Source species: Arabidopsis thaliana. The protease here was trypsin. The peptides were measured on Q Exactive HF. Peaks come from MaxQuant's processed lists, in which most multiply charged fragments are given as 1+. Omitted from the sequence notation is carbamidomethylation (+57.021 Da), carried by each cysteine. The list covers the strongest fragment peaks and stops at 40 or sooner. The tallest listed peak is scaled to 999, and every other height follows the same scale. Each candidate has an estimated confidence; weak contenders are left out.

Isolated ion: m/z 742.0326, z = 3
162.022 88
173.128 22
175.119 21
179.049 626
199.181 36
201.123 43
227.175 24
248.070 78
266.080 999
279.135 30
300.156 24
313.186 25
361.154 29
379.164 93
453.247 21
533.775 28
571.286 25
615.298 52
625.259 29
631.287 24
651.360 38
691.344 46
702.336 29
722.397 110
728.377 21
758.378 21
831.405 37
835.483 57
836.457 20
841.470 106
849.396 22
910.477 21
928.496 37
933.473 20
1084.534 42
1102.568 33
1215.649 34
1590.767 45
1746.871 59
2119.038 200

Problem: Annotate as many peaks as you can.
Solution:
- y_1 +C, 179.049
- y_2 +S, 266.080
- y_3 +I, 379.164
- y_7, 691.344
- b_2 +IL, 227.175
- b_7, 841.470
- b_8 +S, 928.496
- b_10 +SS, 1102.568
- b_11 +L, 1215.649
- b_15, 1590.767
- b_17 +VG, 1746.871
- y_2-H2O, 248.070
- y_3-H2O, 361.154
- y_9-H2O, 831.405
- b_8-H2O, 910.477
- b_14-H2O++, 758.378
- a_2, 199.181
- SL-CO internal, 173.128
- SL internal, 201.123
- GVGV internal, 313.186

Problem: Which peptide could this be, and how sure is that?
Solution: ILKEEEVSSSLCSAGVGVISC (confident)

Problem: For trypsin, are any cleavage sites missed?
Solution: 1, namely after K3.

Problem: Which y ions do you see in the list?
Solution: y1, y2, y3 and y7.

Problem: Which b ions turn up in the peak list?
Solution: b2, b7, b8, b10, b11, b15 and b17.